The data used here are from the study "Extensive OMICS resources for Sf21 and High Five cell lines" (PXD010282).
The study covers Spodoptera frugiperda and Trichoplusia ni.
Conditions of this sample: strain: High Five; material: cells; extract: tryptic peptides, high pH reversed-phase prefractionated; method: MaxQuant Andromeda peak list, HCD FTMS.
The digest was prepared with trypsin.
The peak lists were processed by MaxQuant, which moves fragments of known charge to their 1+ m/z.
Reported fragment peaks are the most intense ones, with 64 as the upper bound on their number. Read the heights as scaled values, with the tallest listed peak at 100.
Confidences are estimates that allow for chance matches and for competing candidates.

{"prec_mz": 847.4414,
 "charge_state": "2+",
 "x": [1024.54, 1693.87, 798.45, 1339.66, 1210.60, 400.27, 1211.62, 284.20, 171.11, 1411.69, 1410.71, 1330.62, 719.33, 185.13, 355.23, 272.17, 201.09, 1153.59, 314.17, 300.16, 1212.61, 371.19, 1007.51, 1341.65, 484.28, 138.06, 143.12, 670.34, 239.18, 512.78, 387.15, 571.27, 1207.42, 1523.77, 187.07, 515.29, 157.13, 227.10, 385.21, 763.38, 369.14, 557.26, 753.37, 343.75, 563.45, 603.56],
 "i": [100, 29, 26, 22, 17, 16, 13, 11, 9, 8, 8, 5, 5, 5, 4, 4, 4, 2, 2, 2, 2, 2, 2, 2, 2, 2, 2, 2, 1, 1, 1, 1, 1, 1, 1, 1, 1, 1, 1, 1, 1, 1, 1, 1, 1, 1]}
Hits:
1. VALAEGEPEPSVDKPR | confident
Mods: none | Precursor error: -0.0 ppm | Matched intensity: 73% | Backbone bonds with an ion: 10 of 15 | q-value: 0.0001 | From protein: Charged multivesicular body protein 7 isoform X1 (LOC113492259, A0A7E5VB27) | Observed mass: 1692.868 Da | Order not shown by the fragments: V1-A2, P8-E9, P10-V12, P15-R16
Ion assignments: 143.12 (a2), 157.13 (AL-CO internal), 171.11 (b2), 185.13 (AL internal), 187.07 (EG internal), 201.09 (AE internal), 227.10 (EP internal), 272.17 (y2), 284.20 (b3), 314.17 (LAE internal), 355.23 (b4), 385.21 (ALAE internal), 387.15 (AEGE internal), 400.27 (y3), 484.28 (b5), 512.78 (y9 2+), 515.29 (y4), 670.34 (b7), 798.45 (y7), 1007.51 (y9-NH3), 1024.54 (y9), 1153.59 (y10), 1210.60 (y11), 1339.66 (y12), 1523.77 (y14)